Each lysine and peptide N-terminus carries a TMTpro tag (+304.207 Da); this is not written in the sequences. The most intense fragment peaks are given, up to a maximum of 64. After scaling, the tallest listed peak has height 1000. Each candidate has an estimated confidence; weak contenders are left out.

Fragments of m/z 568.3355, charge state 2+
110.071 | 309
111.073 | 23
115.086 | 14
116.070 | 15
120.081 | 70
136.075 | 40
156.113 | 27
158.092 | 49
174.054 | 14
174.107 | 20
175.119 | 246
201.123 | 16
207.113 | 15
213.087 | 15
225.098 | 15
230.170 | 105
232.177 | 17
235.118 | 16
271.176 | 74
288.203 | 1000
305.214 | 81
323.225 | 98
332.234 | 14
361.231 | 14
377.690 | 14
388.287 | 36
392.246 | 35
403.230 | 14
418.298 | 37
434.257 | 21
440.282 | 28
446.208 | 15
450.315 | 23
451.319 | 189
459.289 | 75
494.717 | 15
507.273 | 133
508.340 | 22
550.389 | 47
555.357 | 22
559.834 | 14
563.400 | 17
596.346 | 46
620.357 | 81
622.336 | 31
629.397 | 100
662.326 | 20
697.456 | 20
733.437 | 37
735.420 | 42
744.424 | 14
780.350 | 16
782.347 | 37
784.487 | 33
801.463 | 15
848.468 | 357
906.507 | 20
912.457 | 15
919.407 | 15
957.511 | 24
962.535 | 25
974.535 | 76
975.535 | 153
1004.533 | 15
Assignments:
  175.119 y1
  288.203 y2
  403.230 y3
  629.397 y5
  744.424 y6
  392.246 b1
  507.273 b2
  620.357 b3
  733.437 b4
  848.468 b5
  158.092 y1-NH3
  271.176 y2-NH3
  305.214 intact tag
Leading candidate: SDILDLR
Confidence in the match: moderate
Next best: SDIIDLR (very low)
The I/L forms fit the peaks equally well.

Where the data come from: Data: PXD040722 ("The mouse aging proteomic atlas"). The sample was sourced from Mus musculus. Recorded for this sample: strain: C57BL/6J; genotype: wild type; mixed in run: ages 6, 15, 24 and 30 months. The enzyme used for digestion was trypsin. Mass spectrometer used: Orbitrap Fusion Lumos.